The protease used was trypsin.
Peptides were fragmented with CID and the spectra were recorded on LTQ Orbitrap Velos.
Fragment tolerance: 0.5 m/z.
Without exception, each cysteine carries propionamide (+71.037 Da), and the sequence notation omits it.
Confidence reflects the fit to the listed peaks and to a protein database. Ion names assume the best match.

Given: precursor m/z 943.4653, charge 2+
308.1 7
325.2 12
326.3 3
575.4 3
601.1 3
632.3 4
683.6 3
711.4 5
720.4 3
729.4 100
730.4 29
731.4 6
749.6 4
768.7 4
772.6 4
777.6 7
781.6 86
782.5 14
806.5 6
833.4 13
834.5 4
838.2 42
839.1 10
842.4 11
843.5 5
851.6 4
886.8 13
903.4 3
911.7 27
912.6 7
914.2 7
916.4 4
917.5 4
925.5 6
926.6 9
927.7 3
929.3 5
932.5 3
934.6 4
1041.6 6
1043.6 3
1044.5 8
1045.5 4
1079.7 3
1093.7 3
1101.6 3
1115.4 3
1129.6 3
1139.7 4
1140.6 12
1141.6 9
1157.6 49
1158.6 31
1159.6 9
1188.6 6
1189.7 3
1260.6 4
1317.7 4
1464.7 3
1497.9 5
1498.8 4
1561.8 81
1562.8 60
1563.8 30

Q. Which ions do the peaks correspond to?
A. b3-NH3 at 308.1 | b3 at 325.2 | y5 at 575.4 | y6 at 632.3 | y7-H2O at 711.4 | y7 at 729.4 | y7 isotope at 730.4 | y14 2+ at 781.6 | y15 2+ at 838.2 | y8 at 842.4 | y8 isotope at 843.5 | y16 2+ at 886.8 | b8 at 916.4 | precursor-H2O 2+ at 934.6 | y10 at 1041.6 | b9 at 1044.5 | b9 isotope at 1045.5 | a10 at 1129.6 | b10-H2O at 1139.7 | b10-NH3 at 1140.6 | b10-NH3 isotope at 1141.6 | b10 at 1157.6 | b10 isotope at 1158.6 | y11 at 1188.6 | y11 isotope at 1189.7 | y12 at 1317.7 | y13 at 1464.7 | y14 at 1561.8 | y14 isotope at 1562.8

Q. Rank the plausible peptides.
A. NPIPFEM[Oxidation]AQIPGPEMAK
How sure: 0.99

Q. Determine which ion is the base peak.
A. m/z 729.4 is assigned as y7, that is, the last 7 residues (PGPEMAK), charge 1+.